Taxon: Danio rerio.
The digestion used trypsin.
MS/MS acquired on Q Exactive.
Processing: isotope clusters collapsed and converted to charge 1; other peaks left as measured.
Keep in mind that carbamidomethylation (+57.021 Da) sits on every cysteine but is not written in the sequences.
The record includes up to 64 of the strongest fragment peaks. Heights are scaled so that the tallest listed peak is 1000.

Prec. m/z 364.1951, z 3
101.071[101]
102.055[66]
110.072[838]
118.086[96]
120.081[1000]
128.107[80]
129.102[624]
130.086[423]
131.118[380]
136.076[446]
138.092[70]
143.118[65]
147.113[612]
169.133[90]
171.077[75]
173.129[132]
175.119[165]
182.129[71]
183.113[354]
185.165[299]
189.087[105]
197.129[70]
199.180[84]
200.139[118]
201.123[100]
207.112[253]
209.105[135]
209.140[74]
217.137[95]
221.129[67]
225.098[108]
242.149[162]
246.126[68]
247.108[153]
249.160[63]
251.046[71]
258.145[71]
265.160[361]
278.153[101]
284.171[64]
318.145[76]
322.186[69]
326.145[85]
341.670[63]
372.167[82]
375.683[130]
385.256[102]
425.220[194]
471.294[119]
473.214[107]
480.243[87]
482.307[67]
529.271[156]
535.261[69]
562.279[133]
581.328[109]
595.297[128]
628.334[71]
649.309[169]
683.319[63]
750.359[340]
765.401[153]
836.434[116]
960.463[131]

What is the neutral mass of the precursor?
In daltons, 1089.563, from (m/z − 1.00728) × 3.

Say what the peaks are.
147.113 [y1], 278.153 [y2], 425.220 [y3], 562.279 [y4], 649.309 [y5], 750.359 [y6], 375.683 [y6²⁺], 242.149 [b2], 129.102 [y1-H2O], 130.086 [y1-NH3], 960.463 [y8-NH3], 480.243 [y8-H2O²⁺], 326.145 [internal-TSH], 372.167 [internal-SHF], 473.214 [internal-TSHF], 101.071 [immonium Q], 110.072 [immonium H], 120.081 [immonium F]

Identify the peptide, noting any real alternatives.
LQVTSHFMK (confidence 99%)

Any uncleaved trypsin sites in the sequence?
No missed cleavages.

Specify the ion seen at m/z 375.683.
At m/z 375.683 the ion is y6²⁺, which denotes the last 6 residues (TSHFMK), charge 2+.

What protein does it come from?
Acyl carrier protein (ndufab1a, Q6DH81), residues 97 to 105.